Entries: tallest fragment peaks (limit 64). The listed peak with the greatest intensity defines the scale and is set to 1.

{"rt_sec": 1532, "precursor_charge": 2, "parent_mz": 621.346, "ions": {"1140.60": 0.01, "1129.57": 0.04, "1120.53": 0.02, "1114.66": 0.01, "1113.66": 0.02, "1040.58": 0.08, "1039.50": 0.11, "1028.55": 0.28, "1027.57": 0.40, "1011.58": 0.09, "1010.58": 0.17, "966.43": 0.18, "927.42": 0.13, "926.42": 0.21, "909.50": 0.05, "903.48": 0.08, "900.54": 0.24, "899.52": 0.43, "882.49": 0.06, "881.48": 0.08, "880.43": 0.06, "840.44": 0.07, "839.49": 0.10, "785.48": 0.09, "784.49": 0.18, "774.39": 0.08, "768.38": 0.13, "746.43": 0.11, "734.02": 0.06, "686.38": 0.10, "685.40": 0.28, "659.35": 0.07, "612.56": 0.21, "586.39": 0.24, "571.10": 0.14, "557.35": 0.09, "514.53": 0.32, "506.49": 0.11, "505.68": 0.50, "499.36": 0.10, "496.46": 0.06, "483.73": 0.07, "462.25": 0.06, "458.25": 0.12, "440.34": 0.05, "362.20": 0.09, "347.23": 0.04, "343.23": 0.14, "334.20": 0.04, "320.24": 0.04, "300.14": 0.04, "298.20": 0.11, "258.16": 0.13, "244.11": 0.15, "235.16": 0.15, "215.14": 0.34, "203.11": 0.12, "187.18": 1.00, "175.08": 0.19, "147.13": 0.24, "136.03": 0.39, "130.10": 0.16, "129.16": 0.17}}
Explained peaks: 147.13 -> y1 +K; 362.20 -> y3 +SK; 499.36 -> y4 +H; 586.39 -> y5 +S; 685.40 -> y6 +V; 784.49 -> y7 +V; 899.52 -> y8 +D; 1027.57 -> y9 +Q; 514.53 -> y9^2; 1140.60 -> y10 +L; 571.10 -> y10^2; 215.14 -> b2 +TL; 343.23 -> b3 +Q; 458.25 -> b4 +D; 557.35 -> b5 +V; 880.43 -> b8 +VSH; 129.16 -> y1-H2O; 258.16 -> y2-NH3; 334.20 -> y6-H2O^2; 881.48 -> y8-H2O; 1010.58 -> y9-NH3; 440.34 -> b4-H2O; 187.18 -> a2; 612.56 -> parent-H2O^2; 686.38 -> y6 iso1; 785.48 -> y7 iso1; 900.54 -> y8 iso1; 1011.58 -> y9-NH3 iso1; 1028.55 -> y9 iso1
Best hit: TLQDVVSHSKK
Confidence: 99%
Molecular formula: C53H92N16O18 | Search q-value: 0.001 | From protein: Ras GTPase-activating-like protein IQGAP1 (IQGAP1, P46940) | Residues: 926-936 | Protein's organism: Homo sapiens | Termini: one end was not made by the enzyme | Order not shown by the fragments: S9-K10

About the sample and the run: Sample organism: Homo sapiens. Sample details: strain: HEK; material: cell lysate; extract: GFP-Trap immunoprecipitation, on-bead trypsin/LysC digest; time: 2 days after transfection. Enzyme used for proteolysis: trypsin. The instrument was Orbitrap Fusion, and the fragmentation method was HCD. Fragment m/z values are accurate only to about 0.5.